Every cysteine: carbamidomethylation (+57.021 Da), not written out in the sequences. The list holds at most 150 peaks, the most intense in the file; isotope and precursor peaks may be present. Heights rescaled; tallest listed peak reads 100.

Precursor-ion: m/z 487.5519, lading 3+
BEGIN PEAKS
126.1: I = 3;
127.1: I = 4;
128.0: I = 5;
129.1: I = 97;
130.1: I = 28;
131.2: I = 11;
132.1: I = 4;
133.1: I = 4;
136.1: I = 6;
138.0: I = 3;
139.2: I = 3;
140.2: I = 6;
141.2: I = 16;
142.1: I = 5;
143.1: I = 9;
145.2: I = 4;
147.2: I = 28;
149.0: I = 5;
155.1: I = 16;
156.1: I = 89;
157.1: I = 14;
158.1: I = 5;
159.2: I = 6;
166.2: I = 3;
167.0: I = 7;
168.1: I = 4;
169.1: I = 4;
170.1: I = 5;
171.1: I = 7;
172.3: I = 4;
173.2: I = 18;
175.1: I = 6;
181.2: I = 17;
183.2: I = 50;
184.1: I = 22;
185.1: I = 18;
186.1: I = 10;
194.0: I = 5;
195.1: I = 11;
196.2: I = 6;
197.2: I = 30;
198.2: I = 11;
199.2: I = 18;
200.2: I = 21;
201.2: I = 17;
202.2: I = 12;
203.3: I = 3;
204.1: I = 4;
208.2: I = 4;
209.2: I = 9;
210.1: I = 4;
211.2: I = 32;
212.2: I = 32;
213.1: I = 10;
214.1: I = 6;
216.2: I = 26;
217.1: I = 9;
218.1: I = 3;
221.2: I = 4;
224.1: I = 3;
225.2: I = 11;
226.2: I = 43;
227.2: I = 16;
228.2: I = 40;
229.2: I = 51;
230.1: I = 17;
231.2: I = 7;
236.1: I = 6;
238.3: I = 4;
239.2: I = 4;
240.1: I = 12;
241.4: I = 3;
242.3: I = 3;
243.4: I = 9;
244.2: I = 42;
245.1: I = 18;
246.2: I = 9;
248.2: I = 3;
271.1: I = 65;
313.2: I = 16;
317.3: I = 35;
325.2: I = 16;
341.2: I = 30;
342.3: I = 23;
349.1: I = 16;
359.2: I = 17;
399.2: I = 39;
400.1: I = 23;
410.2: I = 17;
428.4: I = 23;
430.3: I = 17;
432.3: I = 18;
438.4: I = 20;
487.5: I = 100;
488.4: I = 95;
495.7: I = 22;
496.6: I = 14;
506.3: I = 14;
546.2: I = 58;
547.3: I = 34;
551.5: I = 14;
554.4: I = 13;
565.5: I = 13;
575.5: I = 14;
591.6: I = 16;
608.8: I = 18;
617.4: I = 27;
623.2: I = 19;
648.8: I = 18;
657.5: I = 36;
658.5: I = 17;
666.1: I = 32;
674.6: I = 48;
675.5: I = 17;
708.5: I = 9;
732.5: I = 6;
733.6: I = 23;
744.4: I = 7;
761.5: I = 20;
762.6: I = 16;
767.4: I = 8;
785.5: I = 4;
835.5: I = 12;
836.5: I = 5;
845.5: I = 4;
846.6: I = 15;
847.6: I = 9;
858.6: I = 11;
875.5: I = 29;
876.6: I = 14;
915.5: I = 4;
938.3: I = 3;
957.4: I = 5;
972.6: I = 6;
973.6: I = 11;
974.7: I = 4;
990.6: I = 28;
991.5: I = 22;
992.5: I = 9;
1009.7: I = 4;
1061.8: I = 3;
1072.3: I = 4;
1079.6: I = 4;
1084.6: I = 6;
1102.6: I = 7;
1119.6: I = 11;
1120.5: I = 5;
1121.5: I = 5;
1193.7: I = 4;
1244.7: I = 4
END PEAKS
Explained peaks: 156.1 y_1+; 271.1 y_2+; 399.2 y_3+; 546.2 y_4+; 761.5 y_6+; 875.5 y_7+; 438.4 y_7++; 990.6 y_8+; 495.7 y_8++; 1119.6 y_9+; 617.4 y_10++; 228.2 b_2+; 915.5 b_8+; 200.2 a_2+ or y_3++; 674.6 y_11++ or y_5+; 876.6 y_7+ isotope; 991.5 y_8+ isotope; 1120.5 y_9+ isotope
Best match: INNEDNSQFKDH
Probability: 99%
Elemental formula: C60H89N19O24; Theoretical neutral mass: 1459.6328 Da; Mass error: +0.7 ppm; Bond coverage: 9 of 11; Source protein: Serine/threonine-protein kinase tousled-like 1 (TLK1, Q9UKI8); Protein positions: 438-449; Protein's organism: Homo sapiens; Observed mass: 1459.634 Da; Cleavage: one end was not made by the enzyme; Residues the ladder does not order: I1-N2, S7-Q8

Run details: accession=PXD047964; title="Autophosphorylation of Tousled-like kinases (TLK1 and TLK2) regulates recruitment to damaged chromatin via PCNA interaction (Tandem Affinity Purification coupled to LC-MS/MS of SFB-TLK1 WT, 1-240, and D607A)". The sample originates from Homo sapiens. Sample conditions: strain: HEK293T; material: cells; treatment: tandem affinity purification with SFB-TLK1 bait; extract: streptavidin and S-protein affinity purified complexes. Protein digestion was performed with trypsin. Spectra were acquired on Orbitrap Fusion Lumos. Fragments were measured at unit resolution, so match them within 0.5 m/z.